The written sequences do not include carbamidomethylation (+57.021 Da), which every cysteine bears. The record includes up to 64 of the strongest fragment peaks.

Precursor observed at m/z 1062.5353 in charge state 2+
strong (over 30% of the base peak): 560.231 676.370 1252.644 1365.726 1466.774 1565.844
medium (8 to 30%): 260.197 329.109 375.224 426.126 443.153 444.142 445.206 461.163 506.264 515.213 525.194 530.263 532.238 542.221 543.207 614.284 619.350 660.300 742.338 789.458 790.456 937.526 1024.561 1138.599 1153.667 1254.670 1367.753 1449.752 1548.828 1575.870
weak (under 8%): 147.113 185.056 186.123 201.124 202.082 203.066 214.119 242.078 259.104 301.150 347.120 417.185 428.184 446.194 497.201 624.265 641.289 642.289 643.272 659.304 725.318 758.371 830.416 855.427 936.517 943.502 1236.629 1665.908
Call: DSGSNVVTINNSFIGLMDLK, probability 99%
Chemical formula: C91H150N24O32S
Theoretical neutral mass: 2123.0569 Da
Cleavages seen: 13 of 19
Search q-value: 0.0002
Source protein: Sortilin-related receptor (LOC113495973, A0A7E5VR08)
Location: 1175-1194
Neutral mass: 2123.056 Da
Order not shown by the fragments: D1-S2, G3-S4, T8-S12
Matched peaks:
676.370	y6
560.231	b6
543.207	b6-NH3
506.264	y4
375.224	y3
461.163	b5
443.153	b5-H2O
260.197	y2
532.238	a6
542.221	b6-H2O
619.350	y5
742.338	b8-H2O
789.458	y7
329.109	b4-H2O
242.078	b3-H2O
659.304	b7
347.120	b4
936.517	y8
147.113	y1
855.427	b9-H2O
259.104	int. GSN
203.066	b2
185.056	b2-H2O
641.289	b7-H2O
301.150	int. SNV

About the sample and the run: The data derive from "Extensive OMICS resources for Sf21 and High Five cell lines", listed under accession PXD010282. The study's record names Spodoptera frugiperda and Trichoplusia ni. Conditions of this sample: strain: High Five; material: cells; extract: tryptic peptides, high pH reversed-phase prefractionated; method: MaxQuant Andromeda peak list, HCD FTMS. Protein digestion was performed with trypsin. Fragments with a clear isotope pattern were recalculated as singly charged ions.